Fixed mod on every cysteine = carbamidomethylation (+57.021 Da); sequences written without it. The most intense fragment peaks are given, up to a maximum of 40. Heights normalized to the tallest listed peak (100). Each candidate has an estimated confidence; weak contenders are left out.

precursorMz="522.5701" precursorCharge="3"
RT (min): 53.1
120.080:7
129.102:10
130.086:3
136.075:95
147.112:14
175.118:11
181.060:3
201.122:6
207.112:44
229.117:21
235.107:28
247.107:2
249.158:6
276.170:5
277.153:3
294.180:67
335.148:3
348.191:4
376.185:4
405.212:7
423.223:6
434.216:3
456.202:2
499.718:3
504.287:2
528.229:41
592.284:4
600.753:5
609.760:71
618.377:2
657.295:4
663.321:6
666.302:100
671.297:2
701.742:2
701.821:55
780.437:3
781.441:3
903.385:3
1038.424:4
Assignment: YALYGSPEAGTVCR plus a sodium ion in place of a proton (+21.982 Da), site not determined (fairly high)
Ion assignments:
| m/z | ion |
|---|---|
| 136.075 | Imm-Y |
| 175.118 | y1 |
| 201.122 | int. TV |
| 207.112 | a2 |
| 235.107 | b2 |
| 249.158 | int. LY-CO |
| 277.153 | int. LY |
| 335.148 | y2 |
| 348.191 | b3 |
| 405.212 | int. ALYG |
| 434.216 | y3 |
| 456.202 | y8++ |
| 499.718 | y9++ |
| 528.229 | y10++ |
| 592.284 | y5 |
| 600.753 | y11-H2O++ |
| 609.760 | y11++ |
| 657.295 | y12-H2O++ |
| 663.321 | y6 |
| 666.302 | y12++ |
| 701.821 | y13++ |
| 903.385 | b8 |
| 1038.424 | y10-NH3 |

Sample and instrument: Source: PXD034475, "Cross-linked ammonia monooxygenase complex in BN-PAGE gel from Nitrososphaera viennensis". The origin of the sample is Nitrososphaera viennensis EN76. Membranes from ultracentrifugation, DDM extraction, BN-PAGE; AMO band cut and cross-linked in-gel with DSSO, trypsin digestion; nano-LC (UltiMate 3000 RSLC) on Q Exactive HF-X, with or without FAIMS at CV -40/-55/-70 V. The sample: strain: EN76; material: membrane protein complex (ammonia monooxygenase band); treatment: DSSO cross-linking; medium: freshwater medium with ammonium chloride and pyruvate, continuous culture; extract: DDM membrane extract, BN-PAGE band 7. Proteins were digested with trypsin. Fragmentation = HCD.